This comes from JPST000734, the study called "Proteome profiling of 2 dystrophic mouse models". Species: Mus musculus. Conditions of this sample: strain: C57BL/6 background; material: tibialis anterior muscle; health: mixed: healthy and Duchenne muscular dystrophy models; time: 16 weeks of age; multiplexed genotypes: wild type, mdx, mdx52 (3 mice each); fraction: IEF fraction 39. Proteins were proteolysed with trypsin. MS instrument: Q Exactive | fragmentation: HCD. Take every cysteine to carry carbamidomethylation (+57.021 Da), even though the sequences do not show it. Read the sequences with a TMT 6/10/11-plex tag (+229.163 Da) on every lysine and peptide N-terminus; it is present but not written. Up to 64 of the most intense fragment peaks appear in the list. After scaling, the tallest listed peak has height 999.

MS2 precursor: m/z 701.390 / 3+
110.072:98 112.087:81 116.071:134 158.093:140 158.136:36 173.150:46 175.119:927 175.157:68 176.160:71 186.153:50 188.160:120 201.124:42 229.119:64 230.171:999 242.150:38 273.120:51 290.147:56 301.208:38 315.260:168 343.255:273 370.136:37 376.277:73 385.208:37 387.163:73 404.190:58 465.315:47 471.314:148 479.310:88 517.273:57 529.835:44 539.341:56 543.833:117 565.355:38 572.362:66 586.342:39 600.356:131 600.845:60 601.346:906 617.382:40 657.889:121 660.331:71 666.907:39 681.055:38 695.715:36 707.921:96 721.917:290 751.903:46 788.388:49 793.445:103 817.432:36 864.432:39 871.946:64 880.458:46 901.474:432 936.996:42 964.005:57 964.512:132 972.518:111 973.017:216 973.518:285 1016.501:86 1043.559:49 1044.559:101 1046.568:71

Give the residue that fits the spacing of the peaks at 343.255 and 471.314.
Gap: 128.059 | Match: glutamine (Q) | Residue mass: 128.059

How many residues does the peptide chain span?
The peptide has 13 residues.

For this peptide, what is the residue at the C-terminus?
Arginine, R.

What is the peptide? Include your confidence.
LQEKEDLQE(+14.02)LNDR (good)

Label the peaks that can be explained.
[(112.087, "Imm-R-NH3"), (158.093, "y(1)-NH3"), (175.119, "y(1)"), (201.124, "internal DL-CO"), (229.119, "internal DL"), (230.171, "cleaved tag"), (242.150, "internal LQ"), (273.120, "y(2)-NH3"), (290.147, "y(2)"), (315.260, "a(1)"), (343.255, "b(1)"), (385.208, "internal LQE(+14.02)"), (387.163, "y(3)-NH3"), (404.190, "y(3)"), (471.314, "b(2)"), (479.310, "b(4)^2+"), (517.273, "y(4)"), (543.833, "b(5)^2+"), (572.362, "a(3)"), (600.356, "b(3)"), (601.346, "b(6)^2+"), (657.889, "b(7)^2+"), (660.331, "y(5)"), (695.715, "prec-NH3^3+"), (721.917, "b(8)^2+"), (751.903, "y(10)^2+"), (788.388, "y(6)"), (793.445, "b(9)^2+"), (871.946, "y(12)-NH3^2+"), (880.458, "y(12)^2+"), (901.474, "y(7)"), (1016.501, "y(8)")]